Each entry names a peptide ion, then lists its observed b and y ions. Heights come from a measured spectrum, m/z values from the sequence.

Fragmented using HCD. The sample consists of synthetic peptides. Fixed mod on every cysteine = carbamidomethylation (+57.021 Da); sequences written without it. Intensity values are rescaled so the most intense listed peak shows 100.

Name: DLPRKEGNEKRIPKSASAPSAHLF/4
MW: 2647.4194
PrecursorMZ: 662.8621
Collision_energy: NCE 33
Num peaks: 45
166.086 22 y(1)
229.118 8 b(2)
279.170 45 y(2)
336.179 78 y(6)(2+)
370.208 1 b(6)(2+)
371.698 5 y(7)(2+)
416.229 34 y(3)
441.909 2 b(11)(3+)
455.741 2 b(8)(2+)
479.604 1 b(12)(3+)
482.272 3 b(4)
487.266 9 y(4)
511.955 3 b(13)(3+)
520.262 3 b(9)(2+)
537.311 7 y(15)(3+)
554.653 47 b(14)(3+)
574.298 16 y(5)
580.325 2 y(16)(3+)
583.664 24 b(15)(3+)
607.343 51 b(16)(3+)
636.353 34 b(17)(3+)
637.346 9 y(18)(3+)
660.032 82 b(18)(3+)
662.360 20 b(11)(2+)
663.364 81 y(13)(2+)
671.351 100 y(6)
692.383 14 b(19)(3+)
718.902 15 b(12)(2+)
721.394 25 b(20)(3+)
739.410 59 b(6)
742.388 14 y(7)
745.073 92 b(21)(3+)
767.428 6 b(13)(2+)
790.759 25 b(22)(3+)
807.443 7 y(22)(3+)
829.420 14 y(8)
831.476 27 b(14)(2+)
874.992 3 b(15)(2+)
900.457 5 y(9)
910.510 10 b(16)(2+)
954.026 3 b(17)(2+)
987.489 3 y(10)
989.545 23 b(18)(2+)
1039.517 9 b(9)
1117.106 10 b(21)(2+)

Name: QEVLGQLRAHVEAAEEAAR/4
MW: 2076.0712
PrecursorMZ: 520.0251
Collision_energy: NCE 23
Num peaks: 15
246.156 8 y(2)
258.108 8 b(2)
317.193 19 y(3)
446.236 31 y(4)
454.249 8 b(12)(3+)
473.235 4 y(9)(2+)
536.613 100 y(15)(3+)
566.815 8 b(10)(2+)
574.308 85 y(16)(3+)
575.278 23 y(5)
607.331 58 y(17)(3+)
646.315 12 y(6)
650.345 12 y(18)(3+)
717.353 19 y(7)
846.395 8 y(8)

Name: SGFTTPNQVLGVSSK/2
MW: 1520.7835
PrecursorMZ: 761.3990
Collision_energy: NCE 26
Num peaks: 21
147.113 2 y(1)
234.145 3 y(2)
292.129 13 b(3)
321.177 22 y(3)
393.177 10 b(4)
420.245 2 y(4)
477.267 12 y(5)
494.225 9 b(5)
514.790 25 y(10)(2+)
565.314 11 y(11)(2+)
590.351 11 y(6)
615.838 2 y(12)(2+)
689.419 5 y(7)
817.478 2 y(8)
931.521 3 y(9)
932.447 2 b(9)
1028.573 100 y(10)
1045.531 1 b(10)
1129.621 18 y(11)
1201.621 3 b(12)
1230.669 10 y(12)

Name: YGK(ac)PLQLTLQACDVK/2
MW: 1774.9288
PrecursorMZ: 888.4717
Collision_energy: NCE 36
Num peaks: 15
147.113 9 y(1)
221.092 10 b(2)
246.181 17 y(2)
361.208 4 y(3)
391.198 100 b(3)
488.250 3 b(4)
521.239 24 y(4)
592.276 25 y(5)
720.334 21 y(6)
833.419 15 y(7)
934.466 29 y(8)
1047.550 21 y(9)
1175.609 8 y(10)
1288.693 3 y(11)
1385.746 20 y(12)

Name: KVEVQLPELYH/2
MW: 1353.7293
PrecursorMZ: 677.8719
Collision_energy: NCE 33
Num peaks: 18
156.077 100 y(1)
228.171 8 b(2)
319.140 35 y(2)
357.213 8 b(3)
432.224 12 y(3)
450.235 1 y(7)(2+)
561.267 3 y(4)
584.340 5 b(5)
658.320 48 y(5)
697.424 14 b(6)
771.404 11 y(6)
899.462 3 y(7)
923.520 7 b(8)
998.531 5 y(8)
1036.604 6 b(9)
1127.573 8 y(9)
1199.667 4 b(10)
1226.642 2 y(10)

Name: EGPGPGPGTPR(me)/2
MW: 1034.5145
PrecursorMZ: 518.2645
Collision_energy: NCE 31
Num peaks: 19
187.071 2 b(2)
189.135 2 y(1)
271.158 13 y(5)(2+)
284.124 2 b(3)
286.187 14 y(2)
299.669 2 y(6)(2+)
341.146 4 b(4)
348.195 80 y(7)(2+)
376.706 13 y(8)(2+)
387.235 3 y(3)
425.233 100 y(9)(2+)
444.257 5 y(4)
453.743 18 y(10)(2+)
495.220 1 b(6)
541.309 53 y(5)
598.331 29 y(6)
695.383 65 y(7)
752.405 29 y(8)
849.458 3 y(9)

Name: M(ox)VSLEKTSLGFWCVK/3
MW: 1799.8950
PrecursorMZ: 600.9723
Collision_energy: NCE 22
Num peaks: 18
147.113 2 y(1)
247.111 24 b(2)
334.143 5 b(3)
370.183 5 y(5)(2+)
398.694 5 y(6)(2+)
446.726 2 b(8)(2+)
455.236 5 y(7)(2+)
503.268 7 b(9)(2+)
592.291 12 y(4)
605.313 5 b(11)(2+)
677.845 7 y(11)(2+)
734.387 12 y(12)(2+)
739.360 7 y(5)
777.903 100 y(13)(2+)
796.381 26 y(6)
827.437 7 y(14)(2+)
892.444 5 b(8)
909.465 5 y(7)

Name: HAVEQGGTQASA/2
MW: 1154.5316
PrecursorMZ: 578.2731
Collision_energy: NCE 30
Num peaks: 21
177.087 100 y(2)
248.124 24 y(3)
308.172 13 b(3)
311.651 2 b(6)(2+)
340.162 8 b(7)(2+)
376.183 6 y(4)
390.685 37 b(8)(2+)
437.214 20 b(4)
454.715 43 b(9)(2+)
477.230 1 y(5)
490.233 65 b(10)(2+)
533.749 13 b(11)(2+)
534.252 9 y(6)
565.273 25 b(5)
591.273 2 y(7)
622.294 12 b(6)
679.316 33 b(7)
719.332 2 y(8)
780.363 33 b(8)
908.422 54 b(9)
979.459 56 b(10)

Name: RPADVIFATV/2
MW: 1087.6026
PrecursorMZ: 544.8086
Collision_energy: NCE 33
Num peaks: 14
118.086 12 y(1)
219.134 53 y(2)
270.150 1 b(5)(2+)
290.171 2 y(3)
326.692 5 b(6)(2+)
400.227 10 b(7)(2+)
435.745 5 b(8)(2+)
440.225 17 b(4)
486.269 3 b(9)(2+)
539.294 36 b(5)
652.378 100 b(6)
799.446 63 b(7)
870.483 58 b(8)
971.531 8 b(9)

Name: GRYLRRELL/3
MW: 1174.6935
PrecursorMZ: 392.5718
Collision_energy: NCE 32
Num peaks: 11
132.102 56 y(1)
214.130 19 b(2)
245.186 6 y(2)
323.693 19 b(5)(2+)
343.719 12 y(5)(2+)
377.193 25 b(3)
400.261 12 y(6)(2+)
401.743 19 b(6)(2+)
481.793 100 y(7)(2+)
490.277 6 b(4)
530.330 25 y(4)

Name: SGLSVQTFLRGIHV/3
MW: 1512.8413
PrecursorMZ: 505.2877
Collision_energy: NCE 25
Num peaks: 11
145.061 6 b(2)
255.145 5 y(2)
258.145 10 b(3)
345.177 4 b(4)
471.780 4 y(8)(2+)
535.809 20 y(9)(2+)
585.343 25 y(10)(2+)
628.859 100 y(11)(2+)
685.401 16 y(12)(2+)
713.912 9 y(13)(2+)
942.552 2 y(8)

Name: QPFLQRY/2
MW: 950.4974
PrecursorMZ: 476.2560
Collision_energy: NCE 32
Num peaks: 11
182.081 58 y(1)
226.119 6 b(2)
290.166 3 y(4)(2+)
338.182 28 y(2)
385.719 79 b(6)(2+)
412.227 4 y(6)(2+)
466.241 78 y(3)
579.325 60 y(4)
726.393 100 y(5)
770.431 6 b(6)
823.446 6 y(6)

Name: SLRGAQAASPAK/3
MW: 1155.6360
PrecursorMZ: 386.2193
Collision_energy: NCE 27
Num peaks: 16
147.113 33 y(1)
201.621 9 y(4)(2+)
218.150 11 y(2)
243.145 13 b(5)(2+)
307.174 17 b(6)(2+)
315.203 100 y(3)
342.693 16 b(7)(2+)
357.224 8 b(3)
402.235 76 y(4)
470.254 34 b(10)(2+)
473.272 69 y(5)
478.767 27 y(10)(2+)
485.283 48 b(5)
544.309 87 y(6)
613.342 66 b(6)
684.379 37 b(7)

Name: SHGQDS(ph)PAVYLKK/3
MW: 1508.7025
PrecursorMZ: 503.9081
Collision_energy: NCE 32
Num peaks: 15
147.113 50 y(1)
225.098 55 b(2)
275.208 37 y(2)
276.181 7 y(4)(2+)
282.120 4 b(3)
325.715 14 y(5)(2+)
388.292 28 y(3)
409.760 10 y(7)(2+)
410.178 10 b(4)
551.355 100 y(4)
650.424 67 y(5)
692.204 6 b(6)
721.461 41 y(6)
818.513 5 y(7)
860.293 11 b(8)